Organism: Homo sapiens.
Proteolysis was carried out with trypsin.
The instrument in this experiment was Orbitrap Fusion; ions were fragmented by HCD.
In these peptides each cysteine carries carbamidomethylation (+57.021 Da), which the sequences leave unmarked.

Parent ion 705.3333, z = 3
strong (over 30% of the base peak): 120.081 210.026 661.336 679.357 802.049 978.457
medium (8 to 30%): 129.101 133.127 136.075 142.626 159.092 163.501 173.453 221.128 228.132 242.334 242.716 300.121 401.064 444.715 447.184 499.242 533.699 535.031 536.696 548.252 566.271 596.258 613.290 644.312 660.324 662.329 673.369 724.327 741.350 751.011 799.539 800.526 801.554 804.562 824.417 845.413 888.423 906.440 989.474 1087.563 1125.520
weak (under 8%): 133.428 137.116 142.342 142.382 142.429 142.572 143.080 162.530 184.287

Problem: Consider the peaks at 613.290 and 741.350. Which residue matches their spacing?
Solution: Measured gap 128.060 versus residue mass 128.059: a match to glutamine (Q).

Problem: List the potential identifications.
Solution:
- NLNHSLPSDFTFQNM(ox)NSK(+4) - 0.99

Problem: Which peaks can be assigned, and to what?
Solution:
  120.081 F immonium
  133.127 y1-H2O
  228.132 b2
  300.121 PSD internal
  444.715 y7(2+)
  447.184 PSDF internal
  499.242 y4
  548.252 b5-H2O
  566.271 b5
  596.258 y5-NH3
  613.290 y5
  661.336 b6-H2O
  662.329 b6-NH3
  679.357 b6
  724.327 y6-NH3
  741.350 y6
  824.417 y7-CH4SO
  845.413 b8-H2O
  888.423 y7
  978.457 b9
  989.474 y8
  1125.520 b10

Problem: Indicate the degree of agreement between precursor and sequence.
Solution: A theoretical m/z of 705.3352 puts the error at -2.6 ppm.

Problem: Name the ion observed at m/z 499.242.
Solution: The identity of the m/z 499.242 peak is y4: the last 4 residues (MNSK), charge 1+.